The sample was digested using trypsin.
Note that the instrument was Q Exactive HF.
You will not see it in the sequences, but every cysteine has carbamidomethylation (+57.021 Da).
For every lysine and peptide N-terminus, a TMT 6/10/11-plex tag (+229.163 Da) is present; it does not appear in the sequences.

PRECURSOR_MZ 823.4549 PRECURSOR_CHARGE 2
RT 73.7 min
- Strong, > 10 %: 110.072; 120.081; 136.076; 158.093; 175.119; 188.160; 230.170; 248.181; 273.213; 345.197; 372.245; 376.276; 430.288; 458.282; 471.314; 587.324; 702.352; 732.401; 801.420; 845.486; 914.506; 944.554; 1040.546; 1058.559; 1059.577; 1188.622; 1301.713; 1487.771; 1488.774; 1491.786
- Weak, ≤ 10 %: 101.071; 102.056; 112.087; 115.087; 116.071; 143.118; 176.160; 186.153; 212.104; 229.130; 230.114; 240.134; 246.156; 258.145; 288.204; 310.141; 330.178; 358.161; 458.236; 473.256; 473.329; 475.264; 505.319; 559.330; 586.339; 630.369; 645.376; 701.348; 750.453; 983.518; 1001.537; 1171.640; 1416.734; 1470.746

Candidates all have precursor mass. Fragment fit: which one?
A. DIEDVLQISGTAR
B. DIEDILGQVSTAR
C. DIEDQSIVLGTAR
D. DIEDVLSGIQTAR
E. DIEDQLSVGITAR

(D)
The number of matched b and y ions is 14 for A, 10 for B, 10 for C, 19 for D and 10 for E.

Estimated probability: 0.99
Fragment matches:
101.071	Q immonium
102.056	E immonium
112.087	R-17 immonium
158.093	y(1)-17
175.119	y(1)
212.104	internal QT-18
229.130	y(2)-17
230.114	internal QT
230.170	tag ion
240.134	internal LSG-18
246.156	y(2)
258.145	internal LSG
330.178	y(3)-17
345.197	b(1)
358.161	internal IED
430.288	a(2)
458.236	y(4)-17
458.282	b(2)
475.264	y(4)
559.330	a(3)
587.324	b(3)
645.376	y(6)
702.352	b(4)
732.401	y(7)
801.420	b(5)
845.486	y(8)
914.506	b(6)
944.554	y(9)
983.518	b(7)-18
1001.537	b(7)
1040.546	b(8)-18
1058.559	b(8)
1059.577	y(10)
1171.640	b(9)
1188.622	y(11)
1301.713	y(12)